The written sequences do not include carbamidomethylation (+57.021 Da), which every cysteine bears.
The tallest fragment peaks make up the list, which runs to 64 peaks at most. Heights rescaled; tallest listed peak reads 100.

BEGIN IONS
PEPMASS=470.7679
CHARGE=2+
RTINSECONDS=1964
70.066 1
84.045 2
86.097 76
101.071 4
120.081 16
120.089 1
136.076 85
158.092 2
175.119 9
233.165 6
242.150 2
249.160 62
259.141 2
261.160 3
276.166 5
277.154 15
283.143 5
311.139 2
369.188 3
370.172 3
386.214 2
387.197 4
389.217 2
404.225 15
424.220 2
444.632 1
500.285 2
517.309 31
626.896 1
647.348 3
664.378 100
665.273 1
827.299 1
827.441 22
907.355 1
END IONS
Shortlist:
* LYFLQTR, 99%
Mods: none
Calculated monoisotopic mass: 939.5178 Da
Precursor error: +3.7 ppm
Bonds covered: 6 of 6
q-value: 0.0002
Organism: Anaerostipes caccae
Precursor neutral mass: 939.521 Da
Interpreted peaks: {"y1": 175.119, "y2": 276.166, "y3": 404.225, "y4": 517.309, "y5": 664.378, "y6": 827.441, "b2": 277.154, "b3": 424.220, "y1-NH3": 158.092, "y3-H2O": 386.214, "y3-NH3": 387.197, "y4-NH3": 500.285, "b2-H2O": 259.141, "a2": 249.160, "int FL-CO": 233.165, "int LQ": 242.150, "int FL": 261.160, "int YF-CO": 283.143, "int YF": 311.139, "int FLQ": 389.217, "imm Q-NH3": 84.045, "imm L/I": 86.097, "imm Q": 101.071, "imm F": 120.081, "imm Y": 136.076}

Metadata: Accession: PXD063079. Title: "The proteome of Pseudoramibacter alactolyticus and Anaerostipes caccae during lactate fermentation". Organisms in this study: Anaerostipes caccae and Pseudoramibacter alactolyticus. Experimental condition: material: cells; time: mid-exponential phase. enzyme=trypsin. Spectra were recorded on Q Exactive using HCD fragmentation.